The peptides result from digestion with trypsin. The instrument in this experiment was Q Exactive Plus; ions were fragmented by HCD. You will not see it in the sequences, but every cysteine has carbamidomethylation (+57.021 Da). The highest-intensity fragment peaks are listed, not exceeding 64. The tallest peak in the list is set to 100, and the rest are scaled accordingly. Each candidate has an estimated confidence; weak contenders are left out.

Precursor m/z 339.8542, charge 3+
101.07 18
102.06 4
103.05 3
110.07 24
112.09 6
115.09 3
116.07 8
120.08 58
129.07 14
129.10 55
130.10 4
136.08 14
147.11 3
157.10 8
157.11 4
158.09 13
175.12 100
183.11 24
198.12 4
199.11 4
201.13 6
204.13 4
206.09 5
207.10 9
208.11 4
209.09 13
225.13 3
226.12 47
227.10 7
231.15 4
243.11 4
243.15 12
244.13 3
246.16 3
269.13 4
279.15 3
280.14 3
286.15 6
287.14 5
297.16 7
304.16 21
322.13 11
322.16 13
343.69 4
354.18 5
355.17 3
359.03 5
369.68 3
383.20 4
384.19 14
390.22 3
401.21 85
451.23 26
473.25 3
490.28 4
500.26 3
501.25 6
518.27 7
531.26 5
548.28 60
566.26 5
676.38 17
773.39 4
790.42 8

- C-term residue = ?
  Residue: arginine (R).

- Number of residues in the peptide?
  9 residues in total.

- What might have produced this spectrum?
  VGANKFPER, 99%

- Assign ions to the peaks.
  101.07 = internal GA-CO; 102.06 = E immonium; 112.09 = R-NH3 immonium; 120.08 = F immonium; 129.07 = internal GA; 129.10 = a2; 157.10 = b2; 157.11 = y1-H2O; 158.09 = y1-NH3; 175.12 = y1; 199.11 = internal PE-CO; 209.09 = internal PE-H2O; 227.10 = internal PE; 243.11 = internal GAN; 243.15 = internal NK; 286.15 = y2-H2O; 287.14 = y2-NH3; 304.16 = y2; 383.20 = y3-H2O; 384.19 = y3-NH3; 390.22 = internal NKF; 401.21 = y3; 451.23 = y8-NH3++; 531.26 = y4-NH3; 548.28 = y4; 676.38 = y5; 773.39 = y6-NH3; 790.42 = y6

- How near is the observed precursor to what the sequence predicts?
  The computed m/z is 339.8541; the error is therefore +0.4 ppm.